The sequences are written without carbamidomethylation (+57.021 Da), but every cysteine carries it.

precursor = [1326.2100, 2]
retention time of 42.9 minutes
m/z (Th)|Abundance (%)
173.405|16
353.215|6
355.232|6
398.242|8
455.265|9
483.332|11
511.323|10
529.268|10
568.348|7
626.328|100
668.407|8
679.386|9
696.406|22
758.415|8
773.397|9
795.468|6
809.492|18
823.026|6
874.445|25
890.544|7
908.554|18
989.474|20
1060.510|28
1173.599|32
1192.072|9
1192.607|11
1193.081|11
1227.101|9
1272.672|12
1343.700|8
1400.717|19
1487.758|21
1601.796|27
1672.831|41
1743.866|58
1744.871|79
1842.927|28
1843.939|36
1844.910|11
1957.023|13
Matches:
1. LLQGVGGALVAANSGAVIADTFPPEQR (confidence 0.99)
Mods: none | Formula: C117H191N33O37 | Calculated mass: 2650.4079 Da | Bond coverage: 19 of 26 | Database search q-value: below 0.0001 | From protein: Antiseptic resistance protein (qacA1, A0A0D8FS87) | Species: Ferrimicrobium acidiphilum | Neutral mass: 2650.405 Da
Ions assigned: 355.23: b(3), 398.24: LQGV internal, 483.33: a(5), 511.32: b(5), 529.27: y(4), 568.35: b(6), 626.33: y(5), 668.41: a(8), 679.39: b(8)-NH3, 696.41: b(8), 773.40: y(6), 809.49: b(9), 874.45: y(7), 890.54: b(10)-H2O, 908.55: b(10), 989.47: y(8), 1060.51: y(9), 1173.60: y(10), 1272.67: y(11), 1343.70: y(12), 1400.72: y(13), 1487.76: y(14), 1601.80: y(15), 1672.83: y(16), 1743.87: y(17), 1744.87: y(17) 13C, 1842.93: y(18), 1843.94: y(18) 13C

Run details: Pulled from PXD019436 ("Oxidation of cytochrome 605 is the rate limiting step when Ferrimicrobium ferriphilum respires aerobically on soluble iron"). The specimen is from Ferrimicrobium acidiphilum DSM 19497. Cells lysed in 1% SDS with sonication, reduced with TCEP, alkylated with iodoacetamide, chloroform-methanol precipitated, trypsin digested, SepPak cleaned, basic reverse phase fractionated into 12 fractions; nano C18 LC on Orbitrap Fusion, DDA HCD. The sample: strain: DSM 19497; material: cells. The protein sample was treated with trypsin for digestion. For these measurements the instrument was Orbitrap Fusion and fragmentation was done by HCD.